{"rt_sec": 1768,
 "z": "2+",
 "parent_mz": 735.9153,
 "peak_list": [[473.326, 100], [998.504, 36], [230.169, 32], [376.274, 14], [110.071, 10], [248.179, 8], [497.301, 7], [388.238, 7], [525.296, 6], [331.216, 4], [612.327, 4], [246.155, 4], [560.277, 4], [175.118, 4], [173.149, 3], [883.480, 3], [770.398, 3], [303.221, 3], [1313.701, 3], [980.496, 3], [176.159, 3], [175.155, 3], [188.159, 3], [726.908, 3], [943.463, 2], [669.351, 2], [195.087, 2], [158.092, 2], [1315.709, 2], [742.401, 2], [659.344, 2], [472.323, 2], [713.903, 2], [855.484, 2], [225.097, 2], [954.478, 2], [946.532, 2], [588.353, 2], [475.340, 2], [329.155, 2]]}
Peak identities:
ion	m/z
y1 +K[+229.1629]	376.274
y2 +P	473.326
y3 +D	588.353
y7	946.532
b1 +[+229.1629]-T	331.216
b2 +G	388.238
b3 +H	525.296
b4 +S	612.327
b5 +G	669.351
b6 +T	770.398
b7 +L	883.480
b8 +D	998.504
b8-H2O	980.496
a1	303.221
a3	497.301
a6	742.401
a7	855.484
precursor-H2O^2+	726.908
int GH	195.087
int HS	225.097
imm(H)	110.071
tag ion	230.169
Best candidate: [+229.1629]-TGHSGTLDPK[+229.1629] [0.99]
Modifications: a TMT 6/10/11-plex tag on the N-terminus and a TMT 6/10/11-plex tag on K10 | Molecular formula: C58[13C]8H109N15[15N]2O20 | Error: -5.7 ppm | Cleavages seen: 9 of 9 | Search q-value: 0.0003 | From protein: H/ACA ribonucleoprotein complex subunit DKC1 (Dkc1, Q9ESX5) | Species: Mus musculus | Measured neutral mass: 1469.816 Da | Residues whose order the peaks leave open: none

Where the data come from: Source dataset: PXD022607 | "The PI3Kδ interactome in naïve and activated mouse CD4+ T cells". Material from Mus musculus was analysed. Sample details: material: CD4+ T cell blasts; extract: streptavidin affinity purification; mixed: p110δ-AviTag vs control pull-down, unstimulated vs TCR-stimulated. Protease used: trypsin. Note that the data were acquired on Q Exactive Plus with HCD fragmentation.